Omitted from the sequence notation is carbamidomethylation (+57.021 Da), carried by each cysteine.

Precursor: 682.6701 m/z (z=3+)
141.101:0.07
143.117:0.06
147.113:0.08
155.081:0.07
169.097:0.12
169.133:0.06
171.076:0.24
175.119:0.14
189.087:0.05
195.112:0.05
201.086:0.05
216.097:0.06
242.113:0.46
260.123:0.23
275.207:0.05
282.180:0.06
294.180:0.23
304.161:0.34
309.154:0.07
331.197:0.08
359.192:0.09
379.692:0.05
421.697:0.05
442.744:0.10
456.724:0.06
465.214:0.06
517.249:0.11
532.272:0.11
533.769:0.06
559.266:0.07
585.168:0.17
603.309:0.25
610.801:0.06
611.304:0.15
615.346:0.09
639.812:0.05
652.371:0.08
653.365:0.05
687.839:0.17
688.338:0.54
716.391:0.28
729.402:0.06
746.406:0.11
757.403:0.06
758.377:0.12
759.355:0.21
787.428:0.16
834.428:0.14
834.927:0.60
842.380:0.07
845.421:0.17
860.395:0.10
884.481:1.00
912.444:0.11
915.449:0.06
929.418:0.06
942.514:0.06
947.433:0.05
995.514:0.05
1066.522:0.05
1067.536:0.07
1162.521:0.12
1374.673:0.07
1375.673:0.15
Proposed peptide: KTDDVEATSSQPALALDER, probability 99%
Modified residues: none; Molecular formula: C84H140N24O35; Error: -1.4 ppm; Observed mass: 2044.988 Da; Residues whose order the peaks leave open: K1-V5, E6-A7, S10-Q11, L16-D17
Marked peaks: y1 at 175.119, y2 at 304.161, y4 at 532.272, y5 at 603.309, y6 at 716.391, y7 at 787.428, y8 at 884.481, y8 2+ at 442.744, b5 at 559.266, b7 at 759.355, b8 at 860.395, b9 at 947.433, b11 at 1162.521, y9-NH3 at 995.514, b8-H2O at 842.380, b8-H2O 2+ at 421.697, b9-H2O at 929.418, b9-H2O 2+ at 465.214, int. ATS-H2O at 242.113, int. ATS at 260.123, int. PAL at 282.180

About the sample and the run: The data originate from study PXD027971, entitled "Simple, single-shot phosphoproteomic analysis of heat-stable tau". Species in the dataset: Macaca mulatta and Rattus norvegicus. Conditions of this sample: material: dorsolateral prefrontal cortex; time: 15.5 years of age; age group: young; extract: heat-stable fraction, total lysate (unenriched). The proteins were cleaved with trypsin. The experiment used Q Exactive as its mass spectrometer.